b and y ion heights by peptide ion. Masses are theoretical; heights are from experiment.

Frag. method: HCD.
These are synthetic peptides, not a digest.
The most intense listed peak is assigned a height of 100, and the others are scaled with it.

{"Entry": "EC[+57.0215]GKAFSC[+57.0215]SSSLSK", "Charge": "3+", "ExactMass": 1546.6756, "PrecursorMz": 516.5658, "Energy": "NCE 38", "mz_values": [147.113, 234.145, 290.081, 347.229, 384.681, 434.261, 475.197, 521.293, 546.234, 601.298, 608.325, 629.808, 693.302, 709.824, 768.356, 780.334, 855.388, 1002.456, 1073.493], "intensity_values": [34.0, 100.0, 6.0, 28.0, 6.0, 41.0, 2.0, 55.0, 5.0, 3.0, 92.0, 5.0, 2.0, 3.0, 29.0, 3.0, 28.0, 12.0, 15.0], "assignment": ["y1", "y2", "b2", "y3", "y7++", "y4", "b4", "y5", "b5", "y11++", "y6", "y12++", "b6", "y13++", "y7", "b7", "y8", "y9", "y10"]}

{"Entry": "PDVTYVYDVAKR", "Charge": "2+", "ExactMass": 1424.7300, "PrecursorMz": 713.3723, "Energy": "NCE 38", "mz_values": [175.119, 213.087, 303.214, 312.155, 374.251, 413.203, 473.319, 576.266, 588.346, 751.410, 850.478, 1013.541, 1114.589, 1213.658, 1328.684], "intensity_values": [26.0, 100.0, 3.0, 23.0, 6.0, 7.0, 42.0, 3.0, 9.0, 32.0, 32.0, 32.0, 32.0, 10.0, 10.0], "assignment": ["y1", "b2", "y2", "b3", "y3", "b4", "y4", "b5", "y5", "y6", "y7", "y8", "y9", "y10", "y11"]}

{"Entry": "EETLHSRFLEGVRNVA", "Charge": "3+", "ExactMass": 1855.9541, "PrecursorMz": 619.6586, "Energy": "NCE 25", "mz_values": [259.092, 360.140, 427.212, 459.267, 473.224, 500.746, 557.288, 558.336, 580.830, 610.283, 615.357, 621.809, 624.346, 650.320, 692.876, 697.315, 744.400, 749.418, 777.905, 799.942, 857.484, 864.463, 884.460, 1004.552], "intensity_values": [17.0, 14.0, 8.0, 3.0, 3.0, 10.0, 20.0, 2.0, 9.0, 9.0, 25.0, 17.0, 77.0, 3.0, 100.0, 1.0, 20.0, 28.0, 2.0, 66.0, 4.0, 5.0, 2.0, 2.0], "assignment": ["b2", "b3", "b7++", "y4", "b4", "b8++", "b9++", "y5", "y10++", "b5", "y6", "b10++", "y11++", "b11++", "y12++", "b6", "y7", "y13++", "b13++", "y14++", "y8", "y15++", "b15++", "y9"]}

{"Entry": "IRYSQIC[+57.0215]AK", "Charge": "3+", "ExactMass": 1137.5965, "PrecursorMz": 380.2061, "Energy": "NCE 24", "mz_values": [147.113, 189.594, 217.132, 218.150, 246.136, 260.648, 270.192, 324.677, 378.181, 381.219, 433.256, 491.265, 513.263, 520.288, 619.323, 648.346, 706.355, 761.430], "intensity_values": [12.8, 2.6, 2.6, 19.2, 7.7, 5.1, 23.1, 11.5, 100.0, 1.3, 19.2, 83.3, 32.1, 28.2, 10.3, 62.8, 2.6, 3.8], "assignment": ["y1", "y3++", "b3++", "y2", "y4++", "b4++", "b2", "b5++", "y3", "b6++", "b3", "y4", "y8++", "b4", "y5", "b5", "y6", "b6"]}

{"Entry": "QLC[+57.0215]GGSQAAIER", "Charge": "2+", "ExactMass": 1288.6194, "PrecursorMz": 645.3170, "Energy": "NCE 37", "mz_values": [175.119, 242.150, 304.162, 402.181, 417.246, 488.283, 524.746, 559.320, 687.378, 774.410, 831.432, 888.453, 1048.484, 1161.568], "intensity_values": [39.0, 15.0, 19.0, 6.0, 16.0, 26.0, 1.0, 33.0, 21.0, 22.0, 31.0, 92.0, 100.0, 6.0], "assignment": ["y1", "b2", "y2", "b3", "y3", "y4", "y10++", "y5", "y6", "y7", "y8", "y9", "y10", "y11"]}

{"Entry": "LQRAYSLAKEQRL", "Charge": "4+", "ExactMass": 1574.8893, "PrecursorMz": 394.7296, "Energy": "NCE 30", "mz_values": [132.102, 199.629, 242.150, 273.156, 288.203, 337.203, 360.195, 372.722, 398.251, 416.262, 416.737, 429.264, 445.589, 469.288, 472.780, 482.272, 488.276, 545.304, 554.311, 589.830, 673.399, 719.383, 744.436, 857.520], "intensity_values": [21.0, 7.0, 5.0, 4.0, 6.0, 31.0, 3.0, 35.0, 15.0, 39.0, 3.0, 13.0, 25.0, 8.0, 28.0, 18.0, 100.0, 97.0, 7.0, 5.0, 52.0, 29.0, 55.0, 3.0], "assignment": ["y1", "b3++", "b2", "y4++", "y2", "y5++", "b6++", "y6++", "b3", "y3", "b7++", "y7++", "y11+++", "b4", "y8++", "b12+++", "y12+++", "y4", "y9++", "y10++", "y5", "b6", "y6", "y7"]}

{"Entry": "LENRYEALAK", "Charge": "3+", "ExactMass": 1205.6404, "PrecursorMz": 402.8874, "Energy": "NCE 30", "mz_values": [147.113, 218.150, 243.134, 331.234, 402.271, 438.714, 482.764, 513.278, 531.314, 547.285, 676.341, 694.377, 805.384, 876.421], "intensity_values": [52.0, 52.0, 11.0, 9.0, 20.0, 1.0, 67.0, 4.0, 3.0, 100.0, 1.0, 4.0, 3.0, 39.0], "assignment": ["y1", "y2", "b2", "y3", "y4", "b7++", "y8++", "b4", "y5", "y9++", "b5", "y6", "b6", "b7"]}

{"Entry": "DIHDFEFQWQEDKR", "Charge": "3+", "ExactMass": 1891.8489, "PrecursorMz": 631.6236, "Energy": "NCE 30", "mz_values": [152.111, 175.119, 209.624, 229.118, 274.145, 303.214, 338.175, 366.177, 379.161, 418.241, 431.214, 452.695, 481.204, 495.244, 516.725, 547.283, 568.778, 628.273, 633.299, 673.794, 675.342, 706.833, 738.315, 757.315, 764.347, 832.876, 861.421, 904.384, 989.480, 1032.442, 1136.548, 1218.521, 1412.659], "intensity_values": [4.0, 27.0, 3.0, 5.0, 2.0, 100.0, 5.0, 33.0, 3.0, 20.0, 21.0, 7.0, 27.0, 5.0, 3.0, 56.0, 12.0, 22.0, 6.0, 2.0, 89.0, 14.0, 2.0, 87.0, 47.0, 42.0, 99.0, 39.0, 16.0, 38.0, 8.0, 2.0, 4.0], "assignment": ["y2++", "y1", "y3++", "b2", "y4++", "y2", "y5++", "b3", "b6++", "y3", "y6++", "b7++", "b4", "y7++", "b8++", "y4", "y8++", "b5", "y9++", "b10++", "y5", "y10++", "b11++", "b6", "y11++", "y12++", "y6", "b7", "y7", "b8", "y8", "b9", "y10"]}

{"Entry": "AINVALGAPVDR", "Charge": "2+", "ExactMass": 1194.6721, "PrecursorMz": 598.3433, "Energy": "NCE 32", "mz_values": [175.119, 185.128, 290.146, 299.171, 398.240, 469.277, 486.267, 557.304, 582.361, 614.326, 639.382, 727.410, 798.447, 897.515, 1011.558], "intensity_values": [21.0, 21.0, 2.0, 68.0, 23.0, 14.0, 24.0, 15.0, 3.0, 100.0, 1.0, 60.0, 82.0, 12.0, 13.0], "assignment": ["y1", "b2", "y2", "b3", "b4", "b5", "y4", "y5", "b6", "y6", "b7", "y7", "y8", "y9", "y10"]}